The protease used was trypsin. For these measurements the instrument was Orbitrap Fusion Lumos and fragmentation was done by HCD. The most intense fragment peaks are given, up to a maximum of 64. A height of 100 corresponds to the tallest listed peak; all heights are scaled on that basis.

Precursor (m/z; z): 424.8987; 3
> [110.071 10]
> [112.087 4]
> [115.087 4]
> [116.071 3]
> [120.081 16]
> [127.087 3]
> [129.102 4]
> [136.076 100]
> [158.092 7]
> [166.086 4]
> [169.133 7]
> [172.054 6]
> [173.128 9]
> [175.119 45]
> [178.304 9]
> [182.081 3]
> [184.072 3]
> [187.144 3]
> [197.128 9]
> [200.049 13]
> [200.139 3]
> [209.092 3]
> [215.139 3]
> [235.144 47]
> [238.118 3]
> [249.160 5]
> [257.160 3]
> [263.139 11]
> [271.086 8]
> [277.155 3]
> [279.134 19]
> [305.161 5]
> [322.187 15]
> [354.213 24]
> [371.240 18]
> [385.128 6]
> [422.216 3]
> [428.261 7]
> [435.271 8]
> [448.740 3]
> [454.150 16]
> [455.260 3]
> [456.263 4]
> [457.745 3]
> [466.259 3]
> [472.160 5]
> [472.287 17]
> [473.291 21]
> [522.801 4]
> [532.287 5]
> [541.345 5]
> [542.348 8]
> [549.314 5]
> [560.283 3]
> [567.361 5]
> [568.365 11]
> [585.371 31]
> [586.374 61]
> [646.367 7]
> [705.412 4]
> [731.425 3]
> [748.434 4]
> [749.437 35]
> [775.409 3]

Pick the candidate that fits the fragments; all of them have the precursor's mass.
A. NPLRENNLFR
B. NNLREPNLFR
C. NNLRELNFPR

B.

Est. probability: 0.99
Fragment ions: 112.09 (imm R-NH3) | 120.08 (imm F) | 158.09 (y1-NH3+) | 175.12 (y1+) | 305.16 (y2-NH3+) | 322.19 (y2+) | 435.27 (y3+) | 457.75 (y7-NH3++) | 466.26 (y7++) | 522.80 (y8++) | 532.29 (y4-NH3+) | 549.31 (y4+) | 646.37 (y5+) | 775.41 (y6+)